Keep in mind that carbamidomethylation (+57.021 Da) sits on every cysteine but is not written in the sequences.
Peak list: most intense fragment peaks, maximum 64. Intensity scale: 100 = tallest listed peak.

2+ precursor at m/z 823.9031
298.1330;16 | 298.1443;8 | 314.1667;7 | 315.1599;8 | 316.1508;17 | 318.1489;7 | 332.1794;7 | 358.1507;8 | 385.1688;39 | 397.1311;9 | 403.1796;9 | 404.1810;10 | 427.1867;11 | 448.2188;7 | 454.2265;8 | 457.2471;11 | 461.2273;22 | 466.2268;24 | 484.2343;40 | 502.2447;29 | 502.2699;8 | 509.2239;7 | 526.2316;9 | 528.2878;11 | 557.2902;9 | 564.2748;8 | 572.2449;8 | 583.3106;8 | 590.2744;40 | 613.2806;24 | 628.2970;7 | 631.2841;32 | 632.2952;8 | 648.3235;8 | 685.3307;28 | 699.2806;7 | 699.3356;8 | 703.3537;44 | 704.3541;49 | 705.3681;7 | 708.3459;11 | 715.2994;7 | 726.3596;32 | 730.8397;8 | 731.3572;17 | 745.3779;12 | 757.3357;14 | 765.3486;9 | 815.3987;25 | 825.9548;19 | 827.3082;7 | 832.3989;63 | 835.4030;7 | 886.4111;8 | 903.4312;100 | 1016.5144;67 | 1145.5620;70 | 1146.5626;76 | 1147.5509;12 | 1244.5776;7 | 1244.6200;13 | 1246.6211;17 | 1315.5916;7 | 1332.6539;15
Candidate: SVESVELAQ(+0.98)LEENAK (0.99)
Calculated monoisotopic mass: 1645.8047 Da | Explained intensity: 66% | Stretches of unproven order: S1-V2, N13-K15
Ion assignments: b3-H2O at 298.1443; int ELA at 314.1667; y3-NH3 at 315.1599; b3 at 316.1508; b4-H2O at 385.1688; b4 at 403.1796; y4 at 461.2273; b5-H2O at 484.2343; b5 at 502.2447; y10-H2O(2+) at 564.2748; y5 at 590.2744; b6-H2O at 613.2806; b6 at 631.2841; y6-H2O at 685.3307; y6 at 703.3537; b7-H2O at 726.3596; y13(2+) at 730.8397; b8 at 815.3987; y7 at 832.3989; y8-NH3 at 886.4111; y8 at 903.4312; y9 at 1016.5144; y10 at 1145.5620; y10 iso1 at 1146.5626; y11 at 1244.6200; b12 at 1315.5916

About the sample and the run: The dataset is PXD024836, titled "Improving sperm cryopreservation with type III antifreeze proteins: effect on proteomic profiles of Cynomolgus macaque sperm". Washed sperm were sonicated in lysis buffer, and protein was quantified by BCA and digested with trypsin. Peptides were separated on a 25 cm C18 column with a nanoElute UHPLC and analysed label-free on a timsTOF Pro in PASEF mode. The sample: organism: Macaca fascicularis; material: sperm. enzyme=trypsin. What were the spectra measured on? timsTOF Pro.